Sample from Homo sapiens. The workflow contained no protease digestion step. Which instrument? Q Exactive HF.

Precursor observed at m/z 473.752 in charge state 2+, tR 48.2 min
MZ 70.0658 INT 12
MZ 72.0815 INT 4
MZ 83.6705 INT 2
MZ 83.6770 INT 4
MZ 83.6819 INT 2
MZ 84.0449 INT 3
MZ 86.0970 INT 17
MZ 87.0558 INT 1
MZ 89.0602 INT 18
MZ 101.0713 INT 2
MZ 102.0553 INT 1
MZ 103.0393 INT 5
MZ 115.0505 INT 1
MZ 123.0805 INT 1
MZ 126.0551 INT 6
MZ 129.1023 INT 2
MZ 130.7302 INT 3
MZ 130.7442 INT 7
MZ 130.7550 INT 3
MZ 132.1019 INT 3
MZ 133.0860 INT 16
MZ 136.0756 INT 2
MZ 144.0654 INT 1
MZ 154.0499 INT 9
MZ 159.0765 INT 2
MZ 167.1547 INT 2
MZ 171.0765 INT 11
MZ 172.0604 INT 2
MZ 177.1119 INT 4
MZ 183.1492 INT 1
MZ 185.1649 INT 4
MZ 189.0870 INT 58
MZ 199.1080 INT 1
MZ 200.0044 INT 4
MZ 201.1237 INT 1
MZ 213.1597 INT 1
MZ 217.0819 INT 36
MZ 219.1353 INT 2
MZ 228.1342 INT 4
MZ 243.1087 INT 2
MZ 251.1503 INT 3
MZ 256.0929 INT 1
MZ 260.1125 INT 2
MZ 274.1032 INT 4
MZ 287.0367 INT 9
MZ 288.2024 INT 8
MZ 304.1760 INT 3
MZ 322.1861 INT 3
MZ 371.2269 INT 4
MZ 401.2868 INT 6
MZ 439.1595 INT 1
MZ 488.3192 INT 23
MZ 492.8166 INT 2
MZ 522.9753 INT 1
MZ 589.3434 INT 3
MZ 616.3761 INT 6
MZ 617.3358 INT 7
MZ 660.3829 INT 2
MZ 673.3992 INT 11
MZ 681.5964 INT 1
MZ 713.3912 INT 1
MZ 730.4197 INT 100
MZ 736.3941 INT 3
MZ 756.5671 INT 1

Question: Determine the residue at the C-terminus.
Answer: Leucine or isoleucine, L/I.

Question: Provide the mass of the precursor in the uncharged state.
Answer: 945.489 Da, i.e. (m/z − 1.00728) × 2.

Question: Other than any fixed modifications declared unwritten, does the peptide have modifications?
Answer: No, there is none to report.

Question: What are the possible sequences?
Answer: SEGGQLRSI, almost certain

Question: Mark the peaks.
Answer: 84.04 E-18 immonium, 86.10 L/I immonium, 87.06 GG-28 internal, 101.07 Q immonium, 102.06 E immonium, 115.05 GG internal, 132.10 y(1), 189.09 a(2), 201.12 y(2)-18, 217.08 b(2), 219.14 y(2), 243.11 GGQ internal, 256.09 b(3)-18, 274.10 b(3), 488.32 y(4), 616.38 y(5), 673.40 y(6), 713.39 y(7)-17, 730.42 y(7)

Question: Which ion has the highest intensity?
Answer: The peak at m/z 730.4197 belongs to y(7), i.e. the last 7 residues (GGQLRSI), charge 1+.

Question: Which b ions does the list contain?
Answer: b2 and b3.